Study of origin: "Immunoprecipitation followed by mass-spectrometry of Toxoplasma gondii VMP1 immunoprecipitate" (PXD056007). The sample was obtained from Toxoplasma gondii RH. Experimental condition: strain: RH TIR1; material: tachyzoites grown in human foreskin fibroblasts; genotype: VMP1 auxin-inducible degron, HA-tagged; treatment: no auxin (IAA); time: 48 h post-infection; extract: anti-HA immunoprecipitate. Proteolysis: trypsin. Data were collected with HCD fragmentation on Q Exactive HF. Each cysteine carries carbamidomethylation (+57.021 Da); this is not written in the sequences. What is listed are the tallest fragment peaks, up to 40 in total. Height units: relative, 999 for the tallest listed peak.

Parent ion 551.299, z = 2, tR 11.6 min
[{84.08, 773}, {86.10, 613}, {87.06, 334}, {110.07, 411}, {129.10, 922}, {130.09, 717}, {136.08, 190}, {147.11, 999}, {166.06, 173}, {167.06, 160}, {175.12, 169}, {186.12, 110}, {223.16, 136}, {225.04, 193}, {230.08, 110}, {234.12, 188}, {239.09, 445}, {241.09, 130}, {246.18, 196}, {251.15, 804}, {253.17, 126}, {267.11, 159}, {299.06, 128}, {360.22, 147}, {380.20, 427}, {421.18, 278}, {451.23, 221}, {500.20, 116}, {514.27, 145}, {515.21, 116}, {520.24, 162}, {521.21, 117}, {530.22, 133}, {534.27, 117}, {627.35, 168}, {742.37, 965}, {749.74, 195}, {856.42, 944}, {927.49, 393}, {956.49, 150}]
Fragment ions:
mz,ion
84.08,imm K-NH3
86.10,imm L/I
87.06,imm N
129.10,y1-H2O
130.09,y1-NH3
147.11,y1
246.18,y2
253.17,b2-NH3
360.22,y3
514.27,b4
627.35,b5
742.37,b6
856.42,b7
Top candidate: LRS[+27.9949]EIDNVK, 0.75; [+27.9949]-LRSEIDNVK, 0.10; something unlisted, 0.15
These differ only in where the modification sits.
Organism: Homo sapiens